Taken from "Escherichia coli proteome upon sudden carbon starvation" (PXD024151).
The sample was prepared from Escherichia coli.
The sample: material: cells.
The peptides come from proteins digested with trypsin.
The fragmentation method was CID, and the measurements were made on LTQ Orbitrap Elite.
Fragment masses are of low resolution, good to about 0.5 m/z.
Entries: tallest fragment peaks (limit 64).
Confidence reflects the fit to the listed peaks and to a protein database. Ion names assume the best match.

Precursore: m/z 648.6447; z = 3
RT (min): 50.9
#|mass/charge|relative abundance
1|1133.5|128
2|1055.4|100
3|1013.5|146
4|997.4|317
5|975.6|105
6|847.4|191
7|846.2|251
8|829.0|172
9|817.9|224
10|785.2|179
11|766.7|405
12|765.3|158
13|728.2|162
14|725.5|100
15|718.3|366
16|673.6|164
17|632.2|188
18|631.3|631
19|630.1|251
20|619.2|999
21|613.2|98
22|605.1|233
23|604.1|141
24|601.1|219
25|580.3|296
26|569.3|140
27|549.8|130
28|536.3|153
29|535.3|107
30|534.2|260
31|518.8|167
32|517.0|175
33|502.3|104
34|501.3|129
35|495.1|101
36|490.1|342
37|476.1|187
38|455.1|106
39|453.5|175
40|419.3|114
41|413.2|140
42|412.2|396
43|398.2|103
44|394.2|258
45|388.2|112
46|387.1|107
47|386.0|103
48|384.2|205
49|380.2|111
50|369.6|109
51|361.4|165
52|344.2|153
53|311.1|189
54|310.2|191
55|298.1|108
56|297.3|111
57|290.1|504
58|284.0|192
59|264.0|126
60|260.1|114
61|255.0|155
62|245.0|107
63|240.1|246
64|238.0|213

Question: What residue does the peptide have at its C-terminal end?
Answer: R, arginine.

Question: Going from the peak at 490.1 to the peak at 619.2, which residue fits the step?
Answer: The interval measures 129.1 and matches glutamate (E), residue mass 129.0.

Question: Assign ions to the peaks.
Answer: y2 = 290.1; y4 = 490.1; y5 = 619.2; y5(2+) = 310.2; y6 = 718.3; y13(2+) = 766.7; y14(2+) = 817.9; b2 = 240.1; b4 = 412.2; b9(2+) = 549.8; b5-18 = 580.3; b10-18(2+) or y15(3+) = 569.3; b4 M+1 = 413.2

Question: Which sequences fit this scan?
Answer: [Gln->pyro-Glu]-QQATWKEKDGAVEAEDR
Estimated confidence: confident